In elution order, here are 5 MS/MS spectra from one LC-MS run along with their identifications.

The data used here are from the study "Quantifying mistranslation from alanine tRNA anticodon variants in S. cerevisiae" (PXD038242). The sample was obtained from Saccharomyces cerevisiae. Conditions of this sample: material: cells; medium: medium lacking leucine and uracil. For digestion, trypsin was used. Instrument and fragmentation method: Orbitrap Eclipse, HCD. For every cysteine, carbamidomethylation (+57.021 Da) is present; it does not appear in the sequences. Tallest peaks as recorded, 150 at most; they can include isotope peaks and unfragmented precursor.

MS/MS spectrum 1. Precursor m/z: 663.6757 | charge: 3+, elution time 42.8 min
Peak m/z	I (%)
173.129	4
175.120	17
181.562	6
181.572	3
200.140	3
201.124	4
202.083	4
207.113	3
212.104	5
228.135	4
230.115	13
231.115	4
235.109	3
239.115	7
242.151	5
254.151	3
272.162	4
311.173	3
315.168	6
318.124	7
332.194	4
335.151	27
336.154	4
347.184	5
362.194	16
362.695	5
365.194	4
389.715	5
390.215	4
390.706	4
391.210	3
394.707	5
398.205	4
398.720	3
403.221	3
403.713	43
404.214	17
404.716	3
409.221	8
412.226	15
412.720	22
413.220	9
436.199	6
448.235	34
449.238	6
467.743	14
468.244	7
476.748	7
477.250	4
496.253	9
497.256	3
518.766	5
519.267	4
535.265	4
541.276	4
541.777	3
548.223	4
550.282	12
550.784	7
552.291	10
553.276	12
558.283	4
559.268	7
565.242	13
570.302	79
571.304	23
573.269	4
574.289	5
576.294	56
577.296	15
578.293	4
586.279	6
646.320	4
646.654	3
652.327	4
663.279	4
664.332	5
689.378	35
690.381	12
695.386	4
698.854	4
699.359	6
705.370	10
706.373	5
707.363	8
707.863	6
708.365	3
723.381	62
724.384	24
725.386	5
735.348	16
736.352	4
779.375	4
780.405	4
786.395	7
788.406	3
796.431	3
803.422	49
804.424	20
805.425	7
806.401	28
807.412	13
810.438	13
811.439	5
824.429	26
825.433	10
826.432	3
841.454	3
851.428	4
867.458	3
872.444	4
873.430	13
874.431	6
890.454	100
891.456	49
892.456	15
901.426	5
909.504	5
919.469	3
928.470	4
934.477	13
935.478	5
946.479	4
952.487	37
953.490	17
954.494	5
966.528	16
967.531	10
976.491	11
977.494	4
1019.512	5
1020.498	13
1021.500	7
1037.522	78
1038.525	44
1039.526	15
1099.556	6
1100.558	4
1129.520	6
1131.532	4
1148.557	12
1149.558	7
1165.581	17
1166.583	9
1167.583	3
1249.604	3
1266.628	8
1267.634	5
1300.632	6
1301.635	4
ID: HTK[Acetyl]SGK[Acetyl]TQFSNLQICR
How sure: 90%
Calculated monoisotopic mass: 1987.9898 Da
Mass error: +7.8 ppm
Backbone bonds with an ion: 14 of 15
Precursor neutral mass: 1988.005 Da
Marked peaks:
- 175.120: y1
- 200.140: internal-GK[Acetyl]-CO
- 202.083: internal-SN
- 207.113: internal-FS-CO
- 212.104: internal-TQ-H2O
- 228.135: internal-GK[Acetyl]
- 230.115: internal-TQ
- 235.109: internal-FS
- 239.115: b2
- 242.151: internal-LQ
- 254.151: internal-TK[Acetyl]-H2O
- 272.162: internal-TK[Acetyl]
- 315.168: internal-K[Acetyl]SG
- 318.124: y2-NH3
- 335.151: y2
- 336.154: y2 iso1
- 362.194: b6^2
- 362.695: b6^2 iso1
- 403.713: b7-H2O^2
- 404.214: b7-H2O^2 iso1
- 404.716: b7-H2O^2 iso2
- 409.221: b3
- 412.720: b7^2
- 413.220: b7^2 iso1
- 448.235: y3
- 449.238: y3 iso1
- 467.743: b8-H2O^2
- 468.244: b8-H2O^2 iso1
- 476.748: b8^2
- 477.250: b8^2 iso1
- 496.253: b4
- 497.256: b4 iso1
- 535.265: b5-H2O
- 541.276: b9-H2O^2
- 541.777: b9-H2O^2 iso1
- 550.282: b9^2
- 550.784: b9^2 iso1
- 553.276: b5
- 558.283: y4-H2O
- 559.268: y4-NH3
- 574.289: y9-H2O^2
- 576.294: y4
- 577.296: y4 iso1
- 689.378: y5
- 690.381: y5 iso1
- 695.386: a6
- 698.854: b12-NH3^2
- 699.359: b12-NH3^2 iso1
- 705.370: b6-H2O
- 706.373: b6-H2O iso1
- 707.363: b12^2
- 707.863: b12^2 iso1
- 708.365: b12^2 iso2
- 723.381: b6
- 724.384: b6 iso1
- 725.386: b6 iso2
- 786.395: y6-NH3
- 796.431: a7
- 803.422: y6
- 804.424: y6 iso1
- 805.425: y6 iso2
- 824.429: b7
- 825.433: b7 iso1
- 826.432: b7 iso2
- 872.444: y7-H2O
- 873.430: y7-NH3
- 874.431: y7-NH3 iso1
- 890.454: y7
- 891.456: y7 iso1
- 892.456: y7 iso2
- 934.477: b8-H2O
- 935.478: b8-H2O iso1
- 952.487: b8
- 953.490: b8 iso1
- 954.494: b8 iso2
- 1019.512: y8-H2O
- 1020.498: y8-NH3
- 1021.500: y8-NH3 iso1
- 1037.522: y8
- 1038.525: y8 iso1
- 1039.526: y8 iso2
- 1099.556: b9
- 1100.558: b9 iso1
- 1148.557: y9-NH3
- 1149.558: y9-NH3 iso1
- 1165.581: y9
- 1166.583: y9 iso1
- 1167.583: y9 iso2
- 1249.604: y10-NH3
- 1266.628: y10
- 1267.634: y10 iso1
- 1300.632: b11
- 1301.635: b11 iso1

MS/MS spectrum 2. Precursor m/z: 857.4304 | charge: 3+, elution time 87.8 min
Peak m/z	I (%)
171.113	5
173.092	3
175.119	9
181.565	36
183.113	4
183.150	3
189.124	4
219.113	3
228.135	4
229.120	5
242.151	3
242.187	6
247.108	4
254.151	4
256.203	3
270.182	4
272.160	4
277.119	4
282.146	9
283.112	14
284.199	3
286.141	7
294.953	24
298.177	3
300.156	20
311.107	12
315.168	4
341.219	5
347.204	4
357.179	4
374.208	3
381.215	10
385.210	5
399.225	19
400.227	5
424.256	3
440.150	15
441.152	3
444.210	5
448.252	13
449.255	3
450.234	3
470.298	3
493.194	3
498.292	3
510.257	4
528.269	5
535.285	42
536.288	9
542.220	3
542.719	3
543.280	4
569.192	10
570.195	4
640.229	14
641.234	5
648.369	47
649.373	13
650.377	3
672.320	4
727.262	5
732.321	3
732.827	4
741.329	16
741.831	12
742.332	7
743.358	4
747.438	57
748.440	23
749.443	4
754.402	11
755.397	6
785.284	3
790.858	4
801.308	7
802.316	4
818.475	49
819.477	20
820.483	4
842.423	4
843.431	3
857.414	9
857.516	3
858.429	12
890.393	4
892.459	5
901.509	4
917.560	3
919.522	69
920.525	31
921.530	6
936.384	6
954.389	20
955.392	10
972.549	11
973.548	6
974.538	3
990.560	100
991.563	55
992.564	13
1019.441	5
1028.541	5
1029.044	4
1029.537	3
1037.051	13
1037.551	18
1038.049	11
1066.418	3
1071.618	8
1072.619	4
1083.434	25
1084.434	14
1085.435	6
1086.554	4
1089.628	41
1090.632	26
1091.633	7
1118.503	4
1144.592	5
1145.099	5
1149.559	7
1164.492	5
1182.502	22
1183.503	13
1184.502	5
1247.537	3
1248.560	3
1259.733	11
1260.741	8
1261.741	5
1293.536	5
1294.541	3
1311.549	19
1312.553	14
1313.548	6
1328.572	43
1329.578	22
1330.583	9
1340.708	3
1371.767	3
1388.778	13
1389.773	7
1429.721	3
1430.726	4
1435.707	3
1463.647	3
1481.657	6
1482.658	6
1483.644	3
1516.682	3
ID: M[Oxidation]YEEASGK[Acetyl]EVEK[Acetyl]VATAVLSTTAR
How sure: 90%
Calculated monoisotopic mass: 2569.2581 Da
Mass error: +4.4 ppm
Backbone bonds with an ion: 19 of 22
Precursor neutral mass: 2569.269 Da
Marked peaks:
- 171.113: internal-VA
- 173.092: internal-AT
- 175.119: y1
- 228.135: internal-GK[Acetyl]
- 229.120: internal-EV
- 242.187: internal-K[Acetyl]V-CO
- 247.108: b2-CH4SO
- 254.151: internal-VAT-H2O
- 270.182: internal-K[Acetyl]V
- 272.160: internal-VAT
- 282.146: internal-K[Acetyl]E-H2O
- 283.112: a2
- 284.199: internal-AVL
- 300.156: internal-K[Acetyl]E
- 311.107: b2
- 315.168: internal-SGK[Acetyl]
- 341.219: internal-K[Acetyl]VA
- 347.204: y3
- 357.179: internal-GK[Acetyl]E
- 381.215: internal-K[Acetyl]EV-H2O
- 399.225: internal-K[Acetyl]EV
- 400.227: internal-K[Acetyl]EV iso1
- 440.150: b3
- 441.152: b3 iso1
- 444.210: internal-SGK[Acetyl]E
- 448.252: y4
- 449.255: y4 iso1
- 493.194: internal-YEEA
- 498.292: internal-VEK[Acetyl]V
- 528.269: internal-K[Acetyl]EVE
- 535.285: y5
- 536.288: y5 iso1
- 542.220: b9^2
- 542.719: b9^2 iso1
- 569.192: b4
- 570.195: b4 iso1
- 640.229: b5
- 641.234: b5 iso1
- 648.369: y6
- 649.373: y6 iso1
- 650.377: y6 iso2
- 727.262: b6
- 732.321: b12-H2O^2
- 732.827: b12-H2O^2 iso1
- 741.329: b12^2
- 741.831: b12^2 iso1
- 742.332: b12^2 iso2
- 747.438: y7
- 748.440: y7 iso1
- 749.443: y7 iso2
- 790.858: b13^2
- 818.475: y8
- 819.477: y8 iso1
- 820.483: y8 iso2
- 890.393: b8-CH4SO
- 901.509: y9-H2O
- 919.522: y9
- 920.525: y9 iso1
- 921.530: y9 iso2
- 936.384: b8-H2O
- 954.389: b8
- 955.392: b8 iso1
- 972.549: y10-H2O
- 973.548: y10-H2O iso1
- 990.560: y10
- 991.563: y10 iso1
- 992.564: y10 iso2
- 1019.441: b9-CH4SO
- 1071.618: y11-H2O
- 1072.619: y11-H2O iso1
- 1083.434: b9
- 1084.434: b9 iso1
- 1085.435: b9 iso2
- 1089.628: y11
- 1090.632: y11 iso1
- 1091.633: y11 iso2
- 1118.503: b10-CH4SO
- 1164.492: b10-H2O
- 1182.502: b10
- 1183.503: b10 iso1
- 1184.502: b10 iso2
- 1259.733: y12
- 1260.741: y12 iso1
- 1261.741: y12 iso2
- 1293.536: b11-H2O
- 1294.541: b11-H2O iso1
- 1311.549: b11
- 1312.553: b11 iso1
- 1313.548: b11 iso2
- 1388.778: y13
- 1389.773: y13 iso1
- 1463.647: b12-H2O
- 1481.657: b12
- 1482.658: b12 iso1

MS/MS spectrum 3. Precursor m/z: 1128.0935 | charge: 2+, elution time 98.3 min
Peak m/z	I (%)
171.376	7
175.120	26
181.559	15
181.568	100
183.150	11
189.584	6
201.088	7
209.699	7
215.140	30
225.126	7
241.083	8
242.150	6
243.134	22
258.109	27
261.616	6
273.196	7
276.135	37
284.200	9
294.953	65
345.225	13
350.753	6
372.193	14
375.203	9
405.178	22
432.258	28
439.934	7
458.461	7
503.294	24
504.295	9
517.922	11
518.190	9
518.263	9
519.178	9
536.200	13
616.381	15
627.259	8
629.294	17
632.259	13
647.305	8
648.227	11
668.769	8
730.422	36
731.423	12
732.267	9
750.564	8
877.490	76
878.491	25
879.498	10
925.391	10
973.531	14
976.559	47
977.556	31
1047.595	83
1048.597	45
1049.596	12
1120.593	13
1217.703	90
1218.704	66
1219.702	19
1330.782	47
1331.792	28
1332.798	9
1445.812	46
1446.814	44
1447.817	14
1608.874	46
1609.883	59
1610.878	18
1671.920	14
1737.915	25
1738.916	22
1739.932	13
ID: ELFQEYDIK[Acetyl]AVFNLASK[Acetyl]R
How sure: 90%
Calculated monoisotopic mass: 2254.1634 Da
Mass error: +4.0 ppm
Backbone bonds with an ion: 15 of 17
Precursor neutral mass: 2254.172 Da
Marked peaks:
- 175.120: y1
- 215.140: a2
- 225.126: b2-H2O
- 242.150: internal-K[Acetyl]A
- 243.134: b2
- 258.109: internal-QE
- 276.135: internal-FQ
- 284.200: internal-IK[Acetyl]
- 345.225: y2
- 372.193: b3-H2O
- 375.203: internal-FNL
- 405.178: internal-FQE
- 432.258: y3
- 503.294: y4
- 504.295: y4 iso1
- 518.263: b4
- 536.200: internal-QEYD
- 616.381: y5
- 629.294: b5-H2O
- 647.305: b5
- 730.422: y6
- 731.423: y6 iso1
- 877.490: y7
- 878.491: y7 iso1
- 879.498: y7 iso2
- 925.391: b7
- 976.559: y8
- 977.556: y8 iso1
- 1047.595: y9
- 1048.597: y9 iso1
- 1049.596: y9 iso2
- 1217.703: y10
- 1218.704: y10 iso1
- 1219.702: y10 iso2
- 1330.782: y11
- 1331.792: y11 iso1
- 1332.798: y11 iso2
- 1445.812: y12
- 1446.814: y12 iso1
- 1447.817: y12 iso2
- 1608.874: y13
- 1609.883: y13 iso1
- 1610.878: y13 iso2
- 1737.915: y14
- 1738.916: y14 iso1
- 1739.932: y14 iso2

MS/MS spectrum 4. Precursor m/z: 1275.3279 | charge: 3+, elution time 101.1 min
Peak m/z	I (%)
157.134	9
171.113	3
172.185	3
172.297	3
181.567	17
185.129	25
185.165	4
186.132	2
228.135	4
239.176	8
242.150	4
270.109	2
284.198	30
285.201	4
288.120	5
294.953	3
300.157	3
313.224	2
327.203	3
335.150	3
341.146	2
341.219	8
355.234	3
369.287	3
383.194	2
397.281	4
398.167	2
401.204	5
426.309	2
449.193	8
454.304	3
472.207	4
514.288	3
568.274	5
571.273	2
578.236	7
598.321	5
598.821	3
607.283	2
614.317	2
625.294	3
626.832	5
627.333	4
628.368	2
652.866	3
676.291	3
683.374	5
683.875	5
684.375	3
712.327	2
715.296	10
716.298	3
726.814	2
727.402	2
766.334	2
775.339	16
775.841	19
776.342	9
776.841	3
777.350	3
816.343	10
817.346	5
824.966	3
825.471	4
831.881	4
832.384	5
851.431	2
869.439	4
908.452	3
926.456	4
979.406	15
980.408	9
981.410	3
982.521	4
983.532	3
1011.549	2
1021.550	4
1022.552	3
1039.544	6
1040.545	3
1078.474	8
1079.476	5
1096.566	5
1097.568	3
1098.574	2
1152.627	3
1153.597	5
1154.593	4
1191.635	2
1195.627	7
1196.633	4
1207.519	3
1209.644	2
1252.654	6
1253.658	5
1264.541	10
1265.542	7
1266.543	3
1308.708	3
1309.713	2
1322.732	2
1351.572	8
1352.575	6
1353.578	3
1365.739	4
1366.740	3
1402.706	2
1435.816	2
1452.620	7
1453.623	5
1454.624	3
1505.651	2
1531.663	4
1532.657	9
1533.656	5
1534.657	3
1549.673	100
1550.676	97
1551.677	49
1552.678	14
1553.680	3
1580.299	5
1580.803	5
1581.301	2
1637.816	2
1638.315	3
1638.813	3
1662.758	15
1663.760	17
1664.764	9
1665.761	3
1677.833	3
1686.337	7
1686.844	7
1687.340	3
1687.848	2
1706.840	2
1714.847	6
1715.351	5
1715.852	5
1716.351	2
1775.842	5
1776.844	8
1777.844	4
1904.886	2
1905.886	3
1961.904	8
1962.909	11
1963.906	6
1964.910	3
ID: IAVIGPNGAGK[Carbamyl]STLINVLTGELLPTSGEVYTHENCR
How sure: 90%
Calculated monoisotopic mass: 3822.9574 Da
Mass error: +1.2 ppm
Backbone bonds with an ion: 21 of 35
Precursor neutral mass: 3822.962 Da
Marked peaks:
- 157.134: a2
- 171.113: internal-AV
- 185.129: b2
- 186.132: b2 iso1
- 228.135: internal-IN
- 270.109: internal-TGE-H2O
- 284.198: b3
- 285.201: b3 iso1
- 288.120: internal-TGE
- 300.157: internal-GEL
- 327.203: internal-INV
- 335.150: y2
- 341.219: internal-LIN
- 369.287: a4
- 397.281: b4
- 401.204: internal-LTGE
- 426.309: a5
- 449.193: y3
- 454.304: b5
- 472.207: internal-PTSGE
- 571.273: internal-PTSGEV
- 578.236: y4
- 652.866: b14-H2O^2
- 676.291: y11^2
- 715.296: y5
- 716.298: y5 iso1
- 726.814: y12^2
- 766.334: y13-H2O^2
- 775.339: y13^2
- 775.841: y13^2 iso1
- 776.342: y13^2 iso2
- 776.841: y13^2 iso3
- 816.343: y6
- 817.346: y6 iso1
- 831.881: y14^2
- 832.384: y14^2 iso1
- 979.406: y7
- 980.408: y7 iso1
- 981.410: y7 iso2
- 1078.474: y8
- 1079.476: y8 iso1
- 1207.519: y9
- 1264.541: y10
- 1265.542: y10 iso1
- 1266.543: y10 iso2
- 1351.572: y11
- 1352.575: y11 iso1
- 1353.578: y11 iso2
- 1452.620: y12
- 1453.623: y12 iso1
- 1454.624: y12 iso2
- 1531.663: y13-H2O
- 1532.657: y13-NH3
- 1533.656: y13-NH3 iso1
- 1534.657: y13-NH3 iso2
- 1549.673: y13
- 1550.676: y13 iso1
- 1551.677: y13 iso2
- 1552.678: y13 iso3
- 1580.299: y29^2
- 1580.803: y29^2 iso1
- 1581.301: y29^2 iso2
- 1662.758: y14
- 1663.760: y14 iso1
- 1664.764: y14 iso2
- 1665.761: y14 iso3
- 1775.842: y15
- 1776.844: y15 iso1
- 1777.844: y15 iso2
- 1904.886: y16
- 1905.886: y16 iso1
- 1961.904: y17
- 1962.909: y17 iso1
- 1963.906: y17 iso2
- 1964.910: y17 iso3

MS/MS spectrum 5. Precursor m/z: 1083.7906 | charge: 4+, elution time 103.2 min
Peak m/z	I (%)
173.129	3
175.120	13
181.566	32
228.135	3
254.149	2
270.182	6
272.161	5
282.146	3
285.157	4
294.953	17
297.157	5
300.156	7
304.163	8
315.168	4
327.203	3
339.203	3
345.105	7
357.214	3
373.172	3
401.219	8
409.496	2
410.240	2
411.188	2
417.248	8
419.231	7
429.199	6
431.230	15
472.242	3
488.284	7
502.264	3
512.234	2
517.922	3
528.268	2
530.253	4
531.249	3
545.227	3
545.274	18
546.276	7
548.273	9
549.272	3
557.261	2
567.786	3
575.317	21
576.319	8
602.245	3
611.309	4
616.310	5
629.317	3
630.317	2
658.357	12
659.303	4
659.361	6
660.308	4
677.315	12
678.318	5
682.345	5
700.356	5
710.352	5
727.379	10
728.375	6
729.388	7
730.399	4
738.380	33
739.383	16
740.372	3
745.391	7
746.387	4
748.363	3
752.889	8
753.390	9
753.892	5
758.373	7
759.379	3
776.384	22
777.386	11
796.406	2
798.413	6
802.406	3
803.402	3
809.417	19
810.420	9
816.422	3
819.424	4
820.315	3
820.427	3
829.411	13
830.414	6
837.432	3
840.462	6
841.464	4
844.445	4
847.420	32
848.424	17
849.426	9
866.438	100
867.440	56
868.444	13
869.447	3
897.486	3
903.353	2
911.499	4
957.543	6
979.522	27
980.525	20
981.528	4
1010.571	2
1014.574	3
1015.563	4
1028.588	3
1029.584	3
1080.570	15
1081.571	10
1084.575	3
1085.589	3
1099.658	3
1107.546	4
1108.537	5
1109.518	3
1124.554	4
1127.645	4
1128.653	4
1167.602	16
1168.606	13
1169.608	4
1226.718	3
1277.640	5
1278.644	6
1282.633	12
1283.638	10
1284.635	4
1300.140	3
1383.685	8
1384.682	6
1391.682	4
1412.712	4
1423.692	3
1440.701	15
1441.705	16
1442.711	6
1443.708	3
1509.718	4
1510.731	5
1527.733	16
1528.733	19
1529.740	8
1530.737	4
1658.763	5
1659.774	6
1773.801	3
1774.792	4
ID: FTK[Acetyl]EEVAPYK[Acetyl]NLSIVGLVGSIDNDMSGTDSTIGAYSALER
How sure: 90%
Calculated monoisotopic mass: 4331.1155 Da
Mass error: +4.1 ppm
Backbone bonds with an ion: 27 of 39
Precursor neutral mass: 4331.133 Da
Marked peaks:
- 175.120: y1
- 228.135: internal-NL
- 254.149: internal-TK[Acetyl]-H2O
- 270.182: internal-IVG
- 272.161: internal-TK[Acetyl]
- 282.146: internal-K[Acetyl]E-H2O
- 285.157: internal-K[Acetyl]N
- 297.157: internal-NLS-H2O
- 300.156: internal-K[Acetyl]E
- 304.163: y2
- 315.168: internal-NLS
- 327.203: internal-GLVG
- 345.105: internal-DND
- 357.214: internal-SIVG
- 373.172: internal-GSID
- 401.219: b3-H2O
- 411.188: internal-K[Acetyl]EE-H2O
- 417.248: y3
- 419.231: b3
- 429.199: internal-K[Acetyl]EE
- 431.230: internal-PYK[Acetyl]
- 488.284: y4
- 502.264: b12^3
- 528.268: internal-K[Acetyl]EEV
- 531.249: b4-NH3
- 545.274: internal-PYK[Acetyl]N
- 546.276: internal-PYK[Acetyl]N iso1
- 548.273: b4
- 549.272: b4 iso1
- 575.317: y5
- 576.319: y5 iso1
- 658.357: internal-PYK[Acetyl]NL
- 659.303: b5-H2O
- 659.361: internal-PYK[Acetyl]NL iso1
- 660.308: b5-H2O iso1
- 677.315: b5
- 678.318: b5 iso1
- 738.380: y6
- 739.383: y6 iso1
- 745.391: internal-PYK[Acetyl]NLS
- 746.387: internal-PYK[Acetyl]NLS iso1
- 752.889: b12^2
- 753.390: b12^2 iso1
- 753.892: b12^2 iso2
- 758.373: b6-H2O
- 759.379: b6-H2O iso1
- 776.384: b6
- 777.386: b6 iso1
- 796.406: b13^2
- 809.417: y7
- 810.420: y7 iso1
- 819.424: a7
- 820.427: a7 iso1
- 829.411: b7-H2O
- 830.414: b7-H2O iso1
- 847.420: b7
- 848.424: b7 iso1
- 849.426: b7 iso2
- 866.438: y8
- 867.440: y8 iso1
- 868.444: y8 iso2
- 869.447: y8 iso3
- 979.522: y9
- 980.525: y9 iso1
- 981.528: y9 iso2
- 1080.570: y10
- 1081.571: y10 iso1
- 1107.546: b9
- 1167.602: y11
- 1168.606: y11 iso1
- 1169.608: y11 iso2
- 1277.640: b10
- 1278.644: b10 iso1
- 1282.633: y12
- 1283.638: y12 iso1
- 1284.635: y12 iso2
- 1383.685: y13
- 1384.682: y13 iso1
- 1391.682: b11
- 1440.701: y14
- 1441.705: y14 iso1
- 1442.711: y14 iso2
- 1443.708: y14 iso3
- 1509.718: y15-H2O
- 1510.731: y15-H2O iso1
- 1527.733: y15
- 1528.733: y15 iso1
- 1529.740: y15 iso2
- 1530.737: y15 iso3
- 1658.763: y16
- 1659.774: y16 iso1
- 1773.801: y17
- 1774.792: y17 iso1